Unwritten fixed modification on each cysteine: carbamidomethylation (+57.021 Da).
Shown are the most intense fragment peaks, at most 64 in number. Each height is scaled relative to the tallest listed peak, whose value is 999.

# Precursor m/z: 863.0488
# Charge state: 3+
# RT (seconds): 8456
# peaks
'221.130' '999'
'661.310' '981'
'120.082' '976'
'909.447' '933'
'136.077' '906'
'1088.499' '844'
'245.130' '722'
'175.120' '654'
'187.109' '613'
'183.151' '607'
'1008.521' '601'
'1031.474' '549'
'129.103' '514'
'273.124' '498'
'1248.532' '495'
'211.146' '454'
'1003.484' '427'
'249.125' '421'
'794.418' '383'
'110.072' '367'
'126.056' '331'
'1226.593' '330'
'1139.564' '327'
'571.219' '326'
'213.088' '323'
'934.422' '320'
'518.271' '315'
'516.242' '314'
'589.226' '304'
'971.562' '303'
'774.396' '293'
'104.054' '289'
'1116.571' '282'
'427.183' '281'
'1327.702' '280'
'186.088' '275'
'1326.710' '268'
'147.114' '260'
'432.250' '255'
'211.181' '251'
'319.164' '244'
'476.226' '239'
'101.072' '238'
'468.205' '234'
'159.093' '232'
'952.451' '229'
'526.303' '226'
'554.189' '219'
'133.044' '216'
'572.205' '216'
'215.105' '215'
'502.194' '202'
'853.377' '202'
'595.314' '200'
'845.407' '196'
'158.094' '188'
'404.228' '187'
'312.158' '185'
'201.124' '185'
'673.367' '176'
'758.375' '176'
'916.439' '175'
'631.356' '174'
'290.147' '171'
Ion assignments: 175.120: y1 +R, 290.147: y2 +D, 476.226: y3 +W, 661.310: y5 +GQ, 774.396: y6 +I, 934.422: y7 +C, 1031.474: y8 +P, 516.242: y8^2, 1088.499: y9 +G, 1248.532: y10 +C, 249.125: b2 +TF, 853.377: b8, 952.451: b9 +V, 158.094: y1-NH3, 273.124: y2-NH3, 221.130: a2, 101.072: immonium Q, 104.054: immonium M, 120.082: immonium F, 133.044: immonium C(cam), 159.093: immonium W
Sequence: TFEDFGGVVMANACGPCIGQWDR
Confidence in the match: secure, 99%
Other contenders: nothing close
Modified residues: only the fixed ones
Precursor error: +6.0 ppm
Share of listed intensity explained: 39%
Cleavages seen: 12 of 22
Protein's organism: Candida albicans
Neutral mass: 2586.125 Da

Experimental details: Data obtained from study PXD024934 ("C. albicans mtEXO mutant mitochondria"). This one is from Candida albicans. Experimental condition: material: isolated mitochondria; extract: FASP trypsin digest. Proteins were proteolysed with trypsin. How were the spectra acquired? On LTQ Orbitrap Elite, using HCD.